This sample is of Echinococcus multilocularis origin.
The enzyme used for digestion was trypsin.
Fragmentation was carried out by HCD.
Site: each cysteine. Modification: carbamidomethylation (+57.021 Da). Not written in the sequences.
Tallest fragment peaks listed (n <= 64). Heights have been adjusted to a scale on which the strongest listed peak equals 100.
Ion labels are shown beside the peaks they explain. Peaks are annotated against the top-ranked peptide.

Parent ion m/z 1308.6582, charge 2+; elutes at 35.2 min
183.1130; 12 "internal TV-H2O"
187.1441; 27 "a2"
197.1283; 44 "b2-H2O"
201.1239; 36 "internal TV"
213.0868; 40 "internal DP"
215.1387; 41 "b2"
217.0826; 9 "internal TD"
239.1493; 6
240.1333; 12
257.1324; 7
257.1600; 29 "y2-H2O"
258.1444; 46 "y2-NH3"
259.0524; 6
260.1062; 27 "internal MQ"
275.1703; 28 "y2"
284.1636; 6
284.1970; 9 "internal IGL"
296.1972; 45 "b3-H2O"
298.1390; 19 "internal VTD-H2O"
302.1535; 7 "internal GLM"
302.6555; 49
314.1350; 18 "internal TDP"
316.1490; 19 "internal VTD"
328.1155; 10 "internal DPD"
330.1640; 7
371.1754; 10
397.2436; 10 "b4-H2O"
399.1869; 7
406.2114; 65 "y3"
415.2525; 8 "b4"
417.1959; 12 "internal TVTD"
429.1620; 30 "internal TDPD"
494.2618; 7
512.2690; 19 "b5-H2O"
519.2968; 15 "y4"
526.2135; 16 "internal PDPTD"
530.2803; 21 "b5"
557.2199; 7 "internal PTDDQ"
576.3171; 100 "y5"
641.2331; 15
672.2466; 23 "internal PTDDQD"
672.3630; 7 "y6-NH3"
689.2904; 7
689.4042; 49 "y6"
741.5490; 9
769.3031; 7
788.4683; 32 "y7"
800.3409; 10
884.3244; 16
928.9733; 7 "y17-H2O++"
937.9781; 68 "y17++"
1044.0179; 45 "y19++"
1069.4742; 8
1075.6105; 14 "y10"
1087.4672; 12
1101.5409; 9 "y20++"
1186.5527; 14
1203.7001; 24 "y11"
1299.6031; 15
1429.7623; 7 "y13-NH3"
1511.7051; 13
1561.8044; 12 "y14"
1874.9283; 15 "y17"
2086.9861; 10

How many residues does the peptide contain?
It has 24 residues.

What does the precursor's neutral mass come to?
By the relation M = (m/z − 1.00728) × 2, M is 2615.302 Da.

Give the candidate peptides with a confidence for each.
ITVTDPDPTDDQDKSTVVIGLMQK - secure